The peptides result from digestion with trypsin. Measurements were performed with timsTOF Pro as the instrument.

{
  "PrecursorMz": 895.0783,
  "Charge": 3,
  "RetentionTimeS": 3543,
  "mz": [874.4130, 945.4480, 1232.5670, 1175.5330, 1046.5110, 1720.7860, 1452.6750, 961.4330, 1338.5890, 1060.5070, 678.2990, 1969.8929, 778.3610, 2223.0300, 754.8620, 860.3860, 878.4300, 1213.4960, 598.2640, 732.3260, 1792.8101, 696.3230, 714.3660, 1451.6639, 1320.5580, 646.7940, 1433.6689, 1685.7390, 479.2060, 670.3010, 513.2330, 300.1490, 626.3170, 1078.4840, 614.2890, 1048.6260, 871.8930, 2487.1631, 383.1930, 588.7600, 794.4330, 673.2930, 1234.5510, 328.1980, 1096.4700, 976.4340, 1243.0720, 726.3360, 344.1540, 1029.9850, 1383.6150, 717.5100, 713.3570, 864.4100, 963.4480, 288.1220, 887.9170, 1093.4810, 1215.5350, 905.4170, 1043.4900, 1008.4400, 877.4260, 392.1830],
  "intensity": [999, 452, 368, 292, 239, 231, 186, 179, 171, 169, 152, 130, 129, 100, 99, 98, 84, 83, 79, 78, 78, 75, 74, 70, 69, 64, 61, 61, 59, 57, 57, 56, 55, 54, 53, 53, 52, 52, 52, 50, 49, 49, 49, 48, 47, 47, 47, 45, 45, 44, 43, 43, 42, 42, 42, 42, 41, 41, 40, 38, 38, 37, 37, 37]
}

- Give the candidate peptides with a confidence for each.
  {"AQGVSGNVM[+15.9949]TVDYLGETAPVAQC[+57.0215]SGR": "99%"}

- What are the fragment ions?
  y4 479.2060
y6 +AQ 678.2990
y8 +PV 874.4130
y9 +A 945.4480
y10 +T 1046.5110
y12 +GE 1232.5670
y14++ +YL 754.8620
b7 614.2890
b8 +V 713.3570
b9 +M[+15.9949] 860.3860
b10 +T 961.4330
b11 +V 1060.5070
b12 +D 1175.5330
b13 +Y 1338.5890
b14 +L 1451.6639
y12-NH3 1215.5350
y21-H2O 2223.0300
b8-NH3 696.3230
b11-NH3 1043.4900
b14-H2O 1433.6689
b17-H2O 1720.7860
b18-NH3 1792.8101
int. DYL 392.1830

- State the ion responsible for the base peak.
  m/z 874.4130, ion y8, the last 8 residues (PVAQCSGR), charge 1+.